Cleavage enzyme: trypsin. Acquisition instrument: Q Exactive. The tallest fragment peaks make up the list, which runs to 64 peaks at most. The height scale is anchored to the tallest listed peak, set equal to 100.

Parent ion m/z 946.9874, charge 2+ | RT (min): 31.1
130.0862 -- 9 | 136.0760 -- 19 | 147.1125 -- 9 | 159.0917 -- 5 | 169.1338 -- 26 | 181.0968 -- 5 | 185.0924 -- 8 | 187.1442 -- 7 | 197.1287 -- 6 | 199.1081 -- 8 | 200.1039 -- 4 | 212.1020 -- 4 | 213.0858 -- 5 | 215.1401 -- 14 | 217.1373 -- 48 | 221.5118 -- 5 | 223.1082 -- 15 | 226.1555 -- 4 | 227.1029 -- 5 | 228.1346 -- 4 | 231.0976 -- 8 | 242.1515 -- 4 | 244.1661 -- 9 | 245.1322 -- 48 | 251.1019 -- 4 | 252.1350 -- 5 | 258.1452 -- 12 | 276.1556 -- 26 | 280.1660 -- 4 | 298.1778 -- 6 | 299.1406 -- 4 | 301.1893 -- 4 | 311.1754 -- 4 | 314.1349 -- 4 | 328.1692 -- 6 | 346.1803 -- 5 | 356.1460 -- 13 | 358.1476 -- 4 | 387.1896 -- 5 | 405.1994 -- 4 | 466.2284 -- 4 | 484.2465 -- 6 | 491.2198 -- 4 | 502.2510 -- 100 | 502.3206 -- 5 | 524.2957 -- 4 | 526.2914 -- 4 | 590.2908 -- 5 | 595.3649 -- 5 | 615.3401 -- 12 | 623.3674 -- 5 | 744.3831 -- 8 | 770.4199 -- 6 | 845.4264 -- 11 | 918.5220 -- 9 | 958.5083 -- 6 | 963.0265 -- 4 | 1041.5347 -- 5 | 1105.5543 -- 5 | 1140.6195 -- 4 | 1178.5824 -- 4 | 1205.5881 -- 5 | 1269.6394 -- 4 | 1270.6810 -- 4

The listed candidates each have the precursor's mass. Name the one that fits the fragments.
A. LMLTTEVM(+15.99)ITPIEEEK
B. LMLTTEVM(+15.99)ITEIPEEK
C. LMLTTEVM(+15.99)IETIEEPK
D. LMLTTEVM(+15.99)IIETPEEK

Answer: B
Matches (b and y ions) = 8 for A, 10 for B, 8 for C and 8 for D.

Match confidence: fairly confident, 95%
Ion assignments:
y4	502.25
b2	245.13
a2	217.14
y2	276.16
int. LT	215.14
int. PEE	356.15
y2-H2O	258.15
y5	615.34
y7	845.43
y1-NH3	130.09
y1	147.11
int. PE-CO	199.11
int. TE	231.10
y6	744.38
int. LT-CO	187.14
int. LT-H2O	197.13
y4-H2O	484.25
y8	958.51
b7-H2O	770.42
int. MLT-H2O	328.17
y3-H2O	387.19
int. PE	227.10
y9	1105.55
int. MLT	346.18
int. TE-H2O	213.09
y3	405.20
int. M(+15.99)ITE	491.22
y10-CH4SO	1140.62